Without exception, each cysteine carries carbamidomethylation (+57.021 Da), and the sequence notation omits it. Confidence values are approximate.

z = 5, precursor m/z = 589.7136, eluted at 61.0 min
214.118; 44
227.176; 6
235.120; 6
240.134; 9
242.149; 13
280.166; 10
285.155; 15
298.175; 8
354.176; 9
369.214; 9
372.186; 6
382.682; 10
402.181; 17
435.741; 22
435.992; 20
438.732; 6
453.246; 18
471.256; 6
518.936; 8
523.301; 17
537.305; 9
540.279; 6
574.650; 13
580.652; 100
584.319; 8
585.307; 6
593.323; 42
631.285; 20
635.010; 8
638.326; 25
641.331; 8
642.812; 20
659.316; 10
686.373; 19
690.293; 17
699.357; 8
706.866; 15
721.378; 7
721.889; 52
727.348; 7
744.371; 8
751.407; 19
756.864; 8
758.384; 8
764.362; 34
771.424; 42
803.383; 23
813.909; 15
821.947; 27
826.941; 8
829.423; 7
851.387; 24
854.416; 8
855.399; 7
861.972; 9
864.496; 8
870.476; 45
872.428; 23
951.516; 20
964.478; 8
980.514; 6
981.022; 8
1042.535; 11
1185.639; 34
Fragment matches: {"214.118": "b2", "227.176": "internal II", "235.120": "internal PH", "242.149": "internal LQ", "280.166": "internal PTV-18", "285.155": "b3", "298.175": "internal PTV", "354.176": "b4-18", "369.214": "internal PTVA", "372.186": "b4", "402.181": "internal CLQ", "453.246": "b5-18", "471.256": "b5", "523.301": "y4", "580.652": "y16^3", "584.319": "y10-18^2", "593.323": "y10^2", "631.285": "b6", "635.010": "y17^3", "638.326": "y5", "686.373": "y12^2", "721.889": "y13^2", "727.348": "b7-17", "744.371": "b7", "751.407": "y6", "771.424": "y14^2", "821.947": "y15^2", "854.416": "b8-18", "855.399": "b8-17", "861.972": "y16-17^2", "864.496": "y7", "870.476": "y16^2", "872.428": "b8", "951.516": "y8", "980.514": "y18^2", "981.022": "y18^2 isotope", "1042.535": "b10", "1185.639": "y10"}
Putative peptide: NVASVCLQIGYPTVASVPHSIIN[Deamidated]GYKR, 0.99
Precursor error: +1.3 ppm
Cleavages seen: 20 of 26
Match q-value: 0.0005
Measured neutral mass: 2943.532 Da
Order taken from the database: N1-V2, S16-V17, P18-H19, G24-R27

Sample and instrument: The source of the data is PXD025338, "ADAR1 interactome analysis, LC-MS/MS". The origin of the sample is Homo sapiens. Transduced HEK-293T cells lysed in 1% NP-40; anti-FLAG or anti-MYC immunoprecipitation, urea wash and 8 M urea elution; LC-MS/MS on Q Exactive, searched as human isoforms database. Experimental condition: strain: HEK-293T; material: cells. Protease used: trypsin. Peptides were fragmented with HCD and the spectra were recorded on Q Exactive.